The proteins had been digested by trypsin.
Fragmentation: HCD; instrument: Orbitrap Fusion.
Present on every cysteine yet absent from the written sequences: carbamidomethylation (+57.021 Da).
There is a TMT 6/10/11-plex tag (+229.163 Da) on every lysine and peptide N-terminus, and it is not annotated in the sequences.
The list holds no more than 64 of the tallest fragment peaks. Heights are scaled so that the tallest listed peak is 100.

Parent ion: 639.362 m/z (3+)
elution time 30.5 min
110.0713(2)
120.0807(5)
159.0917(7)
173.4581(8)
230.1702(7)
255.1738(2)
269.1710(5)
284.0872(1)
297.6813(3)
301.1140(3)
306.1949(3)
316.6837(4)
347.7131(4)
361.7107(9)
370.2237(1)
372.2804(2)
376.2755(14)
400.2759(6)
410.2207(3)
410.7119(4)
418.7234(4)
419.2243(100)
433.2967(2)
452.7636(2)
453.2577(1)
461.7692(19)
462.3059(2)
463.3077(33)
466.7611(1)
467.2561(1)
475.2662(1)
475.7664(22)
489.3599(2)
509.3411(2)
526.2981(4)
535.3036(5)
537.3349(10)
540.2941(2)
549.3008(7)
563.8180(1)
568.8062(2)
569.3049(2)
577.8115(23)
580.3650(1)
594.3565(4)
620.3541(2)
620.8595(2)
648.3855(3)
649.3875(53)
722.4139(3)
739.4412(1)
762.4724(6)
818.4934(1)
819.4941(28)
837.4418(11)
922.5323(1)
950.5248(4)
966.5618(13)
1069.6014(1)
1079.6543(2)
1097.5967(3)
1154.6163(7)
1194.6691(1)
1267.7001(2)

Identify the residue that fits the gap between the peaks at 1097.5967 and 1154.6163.
The observed gap, 57.0196, agrees with the residue mass of glycine (G), 57.0215.

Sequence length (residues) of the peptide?
Residues: 13.

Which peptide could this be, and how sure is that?
GLHGQDLFGIWSK
Estimated confidence: secure

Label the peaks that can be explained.
immonium H = 110.0713, immonium F = 120.0807, immonium W = 159.0917, cleaved tag = 230.1702, b3++ = 269.1710, b4++ = 297.6813, internal GQD = 301.1140, y3-NH3++ = 316.6837, b5++ = 361.7107, a2 = 372.2804, y1 = 376.2755, b2 = 400.2759, b6-H2O++ = 410.2207, b6-NH3++ = 410.7119, b6++ = 419.2243, y2 = 463.3077, b7-H2O++ = 466.7611, b7-NH3++ = 467.2561, y6-NH3++ = 475.2662, b7++ = 475.7664, a3 = 509.3411, b3 = 537.3349, b8-H2O++ = 540.2941, b8++ = 549.3008, b9-H2O++ = 568.8062, b9-H2O++ 13C = 569.3049, b9++ = 577.8115, b4 = 594.3565, y3 = 649.3875, b5 = 722.4139, y4 = 762.4724, y5 = 819.4941, b6 = 837.4418, a7 = 922.5323, b7 = 950.5248, y6 = 966.5618, a8 = 1069.6014, y7 = 1079.6543, b8 = 1097.5967, b9 = 1154.6163, y8 = 1194.6691, b10 = 1267.7001

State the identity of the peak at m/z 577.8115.
Ion b9++ is the peak at m/z 577.8115: the first 9 residues (GLHGQDLFG), charge 2+.

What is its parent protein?
Prostatic acid phosphatase (ACP3, P15309), residues 196 to 208.

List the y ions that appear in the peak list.
y1, y2, y3, y4, y5, y6, y7 and y8.

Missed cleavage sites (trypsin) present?
None.